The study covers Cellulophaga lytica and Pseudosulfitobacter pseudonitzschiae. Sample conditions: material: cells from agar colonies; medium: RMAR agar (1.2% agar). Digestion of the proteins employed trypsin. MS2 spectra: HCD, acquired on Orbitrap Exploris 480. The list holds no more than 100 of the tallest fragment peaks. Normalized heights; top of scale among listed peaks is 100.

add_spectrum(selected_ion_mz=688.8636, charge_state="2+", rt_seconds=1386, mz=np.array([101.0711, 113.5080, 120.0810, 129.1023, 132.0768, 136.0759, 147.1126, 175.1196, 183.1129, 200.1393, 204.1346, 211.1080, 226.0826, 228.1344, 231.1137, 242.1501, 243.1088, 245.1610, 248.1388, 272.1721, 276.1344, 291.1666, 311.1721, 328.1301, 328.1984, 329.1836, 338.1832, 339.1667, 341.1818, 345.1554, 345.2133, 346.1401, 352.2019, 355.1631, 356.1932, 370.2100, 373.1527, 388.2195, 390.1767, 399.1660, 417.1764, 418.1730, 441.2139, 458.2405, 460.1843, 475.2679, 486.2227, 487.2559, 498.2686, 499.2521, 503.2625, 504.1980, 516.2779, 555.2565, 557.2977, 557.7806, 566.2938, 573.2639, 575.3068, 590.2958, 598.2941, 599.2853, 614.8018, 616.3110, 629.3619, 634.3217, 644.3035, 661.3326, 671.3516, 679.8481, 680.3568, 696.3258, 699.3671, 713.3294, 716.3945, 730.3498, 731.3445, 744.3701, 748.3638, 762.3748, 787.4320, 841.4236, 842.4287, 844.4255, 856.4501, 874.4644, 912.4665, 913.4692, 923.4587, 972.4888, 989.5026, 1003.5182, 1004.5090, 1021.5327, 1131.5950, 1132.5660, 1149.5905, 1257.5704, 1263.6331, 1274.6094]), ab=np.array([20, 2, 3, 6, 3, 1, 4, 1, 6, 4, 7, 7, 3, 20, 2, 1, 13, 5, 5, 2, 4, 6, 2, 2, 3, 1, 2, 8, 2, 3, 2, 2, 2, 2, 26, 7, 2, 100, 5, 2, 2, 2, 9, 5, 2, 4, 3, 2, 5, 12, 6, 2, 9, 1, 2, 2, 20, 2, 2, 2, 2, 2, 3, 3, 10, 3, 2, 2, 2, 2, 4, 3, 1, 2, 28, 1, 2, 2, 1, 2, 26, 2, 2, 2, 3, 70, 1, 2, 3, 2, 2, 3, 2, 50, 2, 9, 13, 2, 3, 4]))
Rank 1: LNQFSASLQPSGK
Posterior probability: 99%
Other contenders: none
Mods: none; Molecular formula: C60H97N17O20; Calculated mass: 1375.7096 Da; Mass error: +2.2 ppm; Matched intensity: 81%; Bond coverage: 12 of 12; Protein match: RagB/SusD domain-containing protein (Celly_0666, F0RB99); Position in protein: 347-359; Organism: Cellulophaga lytica; Observed mass: 1375.713 Da; Order not fixed by the main ion series: none
Peaks accounted for: 101.0711 -> imm(Q); 120.0810 -> imm(F); 129.1023 -> y1-H2O+; 147.1126 -> y1+; 200.1393 -> a2+; 204.1346 -> y2+; 211.1080 -> b2-NH3+; 228.1344 -> b2+; 242.1501 -> internal LQ; 243.1088 -> internal NQ; 248.1388 -> internal QF-CO; 276.1344 -> internal QF; 291.1666 -> y3+; 311.1721 -> internal SLQ-H2O; 328.1984 -> a3+; 329.1836 -> internal SLQ; 338.1832 -> b3-H2O+; 339.1667 -> b3-NH3+; 356.1932 -> b3+; 370.2100 -> y4-H2O+; 388.2195 -> y4+; 390.1767 -> internal NQF; 475.2679 -> a4+; 498.2686 -> y5-H2O+; 499.2521 -> y5-NH3+; 503.2625 -> b4+; 516.2779 -> y5+; 566.2938 -> y11-H2O++; 573.2639 -> b5-NH3+; 590.2958 -> b5+; 629.3619 -> y6+; 644.3035 -> b6-NH3+; 661.3326 -> b6+; 699.3671 -> y7-NH3+; 716.3945 -> y7+; 730.3498 -> b7-H2O+; 748.3638 -> b7+; 787.4320 -> y8+; 844.4255 -> b8-NH3+; 856.4501 -> y9-H2O+; 874.4644 -> y9+; 972.4888 -> b9-NH3+; 989.5026 -> b9+; 1003.5182 -> y10-H2O+; 1004.5090 -> y10-NH3+; 1021.5327 -> y10+; 1132.5660 -> y11-NH3+; 1149.5905 -> y11+; 1263.6331 -> y12+